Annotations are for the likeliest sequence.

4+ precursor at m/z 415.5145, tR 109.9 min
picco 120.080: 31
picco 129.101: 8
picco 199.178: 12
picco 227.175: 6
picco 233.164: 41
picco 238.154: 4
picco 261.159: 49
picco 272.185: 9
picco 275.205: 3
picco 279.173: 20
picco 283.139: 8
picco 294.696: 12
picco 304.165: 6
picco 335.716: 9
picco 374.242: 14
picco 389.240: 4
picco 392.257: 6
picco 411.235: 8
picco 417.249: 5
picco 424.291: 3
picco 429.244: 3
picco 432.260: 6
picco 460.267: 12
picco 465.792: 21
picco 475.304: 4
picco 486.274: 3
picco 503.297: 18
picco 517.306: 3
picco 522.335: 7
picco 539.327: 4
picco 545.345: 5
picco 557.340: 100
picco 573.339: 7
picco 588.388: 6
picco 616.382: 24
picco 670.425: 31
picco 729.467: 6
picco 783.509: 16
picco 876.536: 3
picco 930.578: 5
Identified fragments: 275.21 [y2+], 557.34 [y5+], 279.17 [y5++], 670.43 [y6+], 335.72 [y6++], 783.51 [y7+], 392.26 [y7++], 930.58 [y8+], 465.79 [y8++], 522.34 [y9++], 503.30 [b5+], 616.38 [b6+], 729.47 [b7+], 876.54 [b8+], 129.10 [y1-H2O+], 486.27 [b5-NH3+], 475.30 [a5+], 588.39 [a6+], 199.18 [LL-CO internal], 227.18 [LL internal], 233.16 [FL-CO internal], 261.16 [FL internal], 283.14 [PGQ internal], 304.17 [VGF internal], 374.24 [FLL internal], 411.24 [PGQK internal], 417.25 [VGFL internal], 432.26 [KVGF internal], 120.08 [imm(F)]
Peptide call: AKVGFLLFLLPGQKK
Posterior probability: 0.99
Other possibilities: none
PTMs: none; Molecular formula: C82H135N19O17; Theoretical neutral mass: 1658.0283 Da; Precursor mass error: +0.3 ppm; Explained intensity: 88%; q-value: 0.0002; Measured neutral mass: 1658.029 Da; Order taken from the database: A1-F5, P11-Q13

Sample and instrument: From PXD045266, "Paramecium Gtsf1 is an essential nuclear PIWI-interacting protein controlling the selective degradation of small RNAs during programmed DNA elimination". The biological material was derived from Paramecium triaurelia. Recorded for this sample: strain: 51; material: whole cells; time: about 1.5 h before onset of autogamy; extract: anti-FLAG immunoprecipitation. Proteins were digested with trypsin. Recorded on LTQ Orbitrap Elite.